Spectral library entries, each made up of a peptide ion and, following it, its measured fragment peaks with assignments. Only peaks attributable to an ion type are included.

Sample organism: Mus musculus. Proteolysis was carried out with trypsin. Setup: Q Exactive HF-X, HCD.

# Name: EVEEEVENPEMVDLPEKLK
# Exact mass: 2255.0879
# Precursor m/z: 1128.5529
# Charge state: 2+
201.123, 18 <a2>;
211.108, 13 <b2-H2O>;
229.118, 24 <b2>;
241.082, 16 <int(EE-H2O)>;
259.092, 40 <int(EE)>;
260.197, 8 <y2>;
340.150, 23 <b3-H2O>;
355.199, 12 <int(PEK)>;
358.161, 28 <b3>;
370.124, 17 <int(EEE-H2O)>;
388.135, 28 <int(EEE)>;
388.291, 7 <y3>;
468.282, 10 <int(LPEK)>;
469.193, 29 <b4-H2O>;
487.203, 34 <b4>;
572.238, 8 <int(PEMVD)>;
588.250, 9 <a5>;
598.235, 28 <b5-H2O>;
614.387, 79 <y5>;
616.245, 54 <b5>;
687.317, 7 <a6>;
697.300, 13 <b6-H2O>;
715.313, 30 <b6>;
727.470, 43 <y6>;
820.932, 3 <y14^2+>;
826.338, 4 <b7-H2O>;
842.497, 25 <y7>;
844.354, 21 <b7>;
941.567, 15 <y8>;
958.399, 12 <b8>;
1014.496, 6 <y17^2+>;
1072.613, 13 <y9>;
1120.047, 22 <parent-NH3^2+>;
1201.657, 6 <y10>;
1298.703, 100 <y11>;
1394.737, 2 <y12-H2O>;
1395.714, 10 <y12-NH3>;
1412.745, 39 <y12>;
1523.785, 6 <y13-H2O>;
1524.768, 9 <y13-NH3>;
1541.788, 39 <y13>;
1623.832, 3 <y14-NH3>;
1640.854, 18 <y14>;
1752.861, 3 <y15-NH3>;
1769.905, 7 <y15>
$$$$
Probability correct: 0.99

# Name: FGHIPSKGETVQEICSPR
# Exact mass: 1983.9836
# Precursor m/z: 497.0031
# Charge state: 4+
175.119, 50 <y1>;
251.150, 10 <int(HI)>;
255.145, 20 <y2-NH3>;
272.172, 15 <y2>;
342.155, 58 <b3>;
359.204, 21 <y3>;
455.240, 31 <b4>;
462.212, 100 <y4>;
575.297, 28 <y5>;
577.302, 10 <b11^2+>;
704.339, 23 <y6>;
953.481, 4 <b9>;
1054.533, 4 <b10>
$$$$
Probability correct: 0.99

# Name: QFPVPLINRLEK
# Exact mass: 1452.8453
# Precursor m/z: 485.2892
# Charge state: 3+
120.081, 77 <imm. F>;
129.102, 29 <y1-H2O>;
169.134, 79 <int(PV-CO)>;
183.149, 26 <int(PL-CO)>;
197.129, 30 <int(PV)>;
211.144, 16 <int(PL)>;
248.140, 37 <a2>;
258.122, 18 <b2-H2O>;
355.177, 3 <b3-H2O>;
356.159, 6 <b3-NH3>;
386.737, 2 <y6^2+>;
454.245, 22 <b4-H2O>;
491.806, 100 <y8^2+>;
541.343, 8 <y9^2+>;
659.383, 17 <y5>;
664.378, 5 <b6-H2O>;
707.459, 3 <int(PLINRL)>;
755.445, 3 <y6-NH3>;
772.467, 28 <y6>;
885.552, 10 <y7>;
982.605, 43 <y8>
$$$$
Probability correct: 0.99

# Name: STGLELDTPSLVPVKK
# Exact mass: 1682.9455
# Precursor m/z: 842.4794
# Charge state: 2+
129.102, 54 <y1-H2O>;
147.113, 19 <y1>;
171.113, 16 <int(GL)>;
201.124, 11 <int(SL)>;
228.098, 30 <b3-H2O>;
243.133, 8 <int(LE)>;
246.108, 24 <b3>;
275.208, 19 <y2>;
300.155, 10 <int(GLE)>;
325.224, 13 <int(PVK)>;
331.198, 21 <a4>;
341.181, 4 <b4-H2O>;
359.194, 12 <b4>;
470.225, 12 <b5-H2O>;
471.329, 100 <y4>;
488.235, 15 <b5>;
570.395, 7 <y5>;
601.316, 5 <b6>;
698.328, 4 <b7-H2O>;
716.338, 4 <b7>;
799.373, 7 <b8-H2O>;
867.566, 37 <y8>;
968.617, 20 <y9>;
1083.646, 33 <y10>;
1114.546, 3 <b11>;
1196.728, 26 <y11>;
1307.734, 3 <y12-H2O>;
1325.776, 17 <y12>
$$$$
Probability correct: 0.99